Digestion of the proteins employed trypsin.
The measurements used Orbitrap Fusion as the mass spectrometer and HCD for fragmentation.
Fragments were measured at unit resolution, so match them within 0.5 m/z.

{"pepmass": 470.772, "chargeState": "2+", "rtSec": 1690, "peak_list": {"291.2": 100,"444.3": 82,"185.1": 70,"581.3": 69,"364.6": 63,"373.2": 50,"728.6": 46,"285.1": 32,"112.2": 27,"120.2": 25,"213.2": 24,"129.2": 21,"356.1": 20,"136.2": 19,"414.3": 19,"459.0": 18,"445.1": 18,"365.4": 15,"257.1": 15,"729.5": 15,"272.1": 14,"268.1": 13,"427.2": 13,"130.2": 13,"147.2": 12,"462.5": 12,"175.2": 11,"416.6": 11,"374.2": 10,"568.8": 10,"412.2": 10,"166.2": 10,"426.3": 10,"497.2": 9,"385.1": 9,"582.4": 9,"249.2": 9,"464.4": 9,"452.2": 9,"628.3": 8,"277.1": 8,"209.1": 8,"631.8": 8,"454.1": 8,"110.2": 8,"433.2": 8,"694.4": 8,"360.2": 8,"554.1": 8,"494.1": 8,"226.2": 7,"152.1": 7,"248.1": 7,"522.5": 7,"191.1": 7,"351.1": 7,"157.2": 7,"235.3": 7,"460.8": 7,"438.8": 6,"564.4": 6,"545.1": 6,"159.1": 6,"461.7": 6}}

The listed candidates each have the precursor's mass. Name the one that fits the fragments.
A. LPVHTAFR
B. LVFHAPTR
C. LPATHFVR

It's B: LVFHAPTR.

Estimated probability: 99%
Labelled peaks: 120.2 -> Imm-F | 157.2 -> y1-18 | 175.2 -> y1 | 185.1 -> a2 | 213.2 -> b2 | 291.2 -> y5^2+ | 360.2 -> b3 | 364.6 -> y6^2+ | 373.2 -> y3 | 374.2 -> y3 isotope | 414.3 -> y7^2+ | 444.3 -> y4 | 445.1 -> y4 isotope | 497.2 -> b4 | 564.4 -> y5-17 | 581.3 -> y5 | 582.4 -> y5 isotope | 728.6 -> y6 | 729.5 -> y6 isotope